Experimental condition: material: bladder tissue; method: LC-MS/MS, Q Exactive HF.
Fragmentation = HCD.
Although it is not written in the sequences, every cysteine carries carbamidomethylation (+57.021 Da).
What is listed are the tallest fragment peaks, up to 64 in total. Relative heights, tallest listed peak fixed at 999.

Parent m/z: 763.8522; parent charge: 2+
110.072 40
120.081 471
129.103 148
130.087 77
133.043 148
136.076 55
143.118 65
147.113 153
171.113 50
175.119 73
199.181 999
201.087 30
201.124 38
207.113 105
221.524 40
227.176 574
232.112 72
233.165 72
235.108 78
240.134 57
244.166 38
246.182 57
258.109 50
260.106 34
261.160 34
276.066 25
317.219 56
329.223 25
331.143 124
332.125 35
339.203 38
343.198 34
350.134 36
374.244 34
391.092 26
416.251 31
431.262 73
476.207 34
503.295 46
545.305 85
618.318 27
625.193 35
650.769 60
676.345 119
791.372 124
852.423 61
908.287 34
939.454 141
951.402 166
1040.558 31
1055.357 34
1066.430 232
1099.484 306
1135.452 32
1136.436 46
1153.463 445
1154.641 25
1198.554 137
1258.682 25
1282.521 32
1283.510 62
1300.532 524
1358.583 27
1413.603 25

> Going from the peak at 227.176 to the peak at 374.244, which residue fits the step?
The gap comes to 147.068. The residue that fits is phenylalanine (F), residue mass 147.068.

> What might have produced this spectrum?
1. IIFSDCDMNNAVK - 99%

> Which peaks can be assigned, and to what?
a2 at 199.181; b2 at 227.176; y11 at 1300.532; imm F at 120.081; y10 at 1153.463; y9 at 1066.430; y8 at 951.402; y1 at 147.113; imm C(cam) at 133.043; y1-H2O at 129.103; y7 at 791.372; y6 at 676.345; FS-CO internal at 207.113; y5 at 545.305; FS internal at 235.108; y1-NH3 at 130.087; y4 at 431.262; IF-CO internal at 233.165; y11-NH3 at 1283.510; y11^2 at 650.769; y2 at 246.182; y3 at 317.219; y10-NH3 at 1136.436; FSD internal at 350.134; FSD-H2O internal at 332.125; IF internal at 261.160; b3 at 374.244; y8^2 at 476.207; y10-H2O at 1135.452; y11-H2O at 1282.521; DCD internal at 391.092; DC internal at 276.066; y12 at 1413.603
Probably co-isolated: GLCVCSSFDQTVR (2+, m/z 764.85): b2 at 171.113; y1 at 175.119; b3 at 331.143; y4 at 503.295; y5 at 618.318; y7 at 852.423; y8 at 939.454; y9 at 1099.484; y10 at 1198.554; y11 at 1358.583